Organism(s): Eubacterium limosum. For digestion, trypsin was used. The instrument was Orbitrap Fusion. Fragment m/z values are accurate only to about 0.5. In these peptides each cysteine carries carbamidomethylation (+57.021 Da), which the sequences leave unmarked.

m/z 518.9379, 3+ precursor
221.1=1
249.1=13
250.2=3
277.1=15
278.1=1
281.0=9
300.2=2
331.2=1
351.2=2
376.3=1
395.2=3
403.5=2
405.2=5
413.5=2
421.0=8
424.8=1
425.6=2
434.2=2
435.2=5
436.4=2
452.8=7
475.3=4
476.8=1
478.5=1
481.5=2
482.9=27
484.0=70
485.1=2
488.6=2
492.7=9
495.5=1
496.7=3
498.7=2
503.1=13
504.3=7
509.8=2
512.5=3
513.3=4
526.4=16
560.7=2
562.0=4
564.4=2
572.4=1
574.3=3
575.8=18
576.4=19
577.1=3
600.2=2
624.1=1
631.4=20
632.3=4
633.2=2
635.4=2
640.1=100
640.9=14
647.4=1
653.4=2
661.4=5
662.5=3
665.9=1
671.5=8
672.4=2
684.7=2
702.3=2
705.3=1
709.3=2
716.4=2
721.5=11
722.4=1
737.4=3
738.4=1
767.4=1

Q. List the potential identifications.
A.
- LYQVFDKPEPYR (secure)

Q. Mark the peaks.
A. 435.2: y3; 661.4: y5; 395.2: y6++; 452.8: y7++; 526.4: y8++; 575.8: y9++; 640.1: y10++; 721.5: y11++; 277.1: b2; 405.2: b3; 249.1: a2

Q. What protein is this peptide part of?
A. Uroporphyrinogen decarboxylase (URO-D) domain-containing protein (B2M23_01895, A0AAC9W1U5), residues 127 to 138 (other genes whose proteins hold it: 2).

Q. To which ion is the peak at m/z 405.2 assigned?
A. Peak m/z 405.2 -> b3: the first 3 residues (LYQ), charge 1+.

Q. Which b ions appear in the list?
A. b2 and b3.

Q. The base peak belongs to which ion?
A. Ion: y10++. m/z: 640.1. Corresponds to the last 10 residues (QVFDKPEPYR), charge 2+.